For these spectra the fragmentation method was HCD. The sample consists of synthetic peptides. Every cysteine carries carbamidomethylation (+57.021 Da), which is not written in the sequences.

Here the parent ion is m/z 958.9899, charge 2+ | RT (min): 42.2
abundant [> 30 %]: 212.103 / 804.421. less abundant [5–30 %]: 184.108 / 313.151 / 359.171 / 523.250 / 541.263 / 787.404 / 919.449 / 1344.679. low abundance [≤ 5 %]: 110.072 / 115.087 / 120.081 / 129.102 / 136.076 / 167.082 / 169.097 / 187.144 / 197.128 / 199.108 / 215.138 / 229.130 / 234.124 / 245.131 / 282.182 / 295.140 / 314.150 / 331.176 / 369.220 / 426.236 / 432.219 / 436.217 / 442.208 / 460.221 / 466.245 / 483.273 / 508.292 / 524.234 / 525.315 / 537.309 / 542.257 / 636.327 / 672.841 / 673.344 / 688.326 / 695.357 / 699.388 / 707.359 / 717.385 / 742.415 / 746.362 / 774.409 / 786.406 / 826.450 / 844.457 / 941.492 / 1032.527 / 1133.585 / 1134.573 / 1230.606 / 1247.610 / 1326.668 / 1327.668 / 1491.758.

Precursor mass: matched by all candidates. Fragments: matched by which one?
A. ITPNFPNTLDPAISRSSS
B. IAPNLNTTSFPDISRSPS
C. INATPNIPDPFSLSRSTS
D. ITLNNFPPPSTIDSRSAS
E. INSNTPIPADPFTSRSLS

Final answer: A, ITPNFPNTLDPAISRSSS. How many b and y ions match? 16 for A, 1 for B, 0 for C, 1 for D and 0 for E.

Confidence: 99%
Peak annotations:
F immonium 120.081
internal-PA 169.097
internal-PN-CO 184.108
a2 187.144
b2-H2O 197.128
internal-TP 199.108
internal-PN 212.103
b2 215.138
internal-FP 245.131
internal-PAI 282.182
internal-TPN-H2O 295.140
internal-TPN 313.151
internal-PNF 359.171
b4 426.236
y4 436.217
y9++ 460.221
y5 523.250
internal-PAISR 525.315
internal-PNTLD 541.263
y6 636.327
y13++ 672.841
y13++ iso1 673.344
y7 707.359
y14++ 746.362
y8-H2O 786.406
y8-NH3 787.404
y8 804.421
y9 919.449
y10 1032.527
y11 1133.585
y12-NH3 1230.606
y12 1247.610
y13-H2O 1326.668
y13-NH3 1327.668
y13 1344.679
y14 1491.758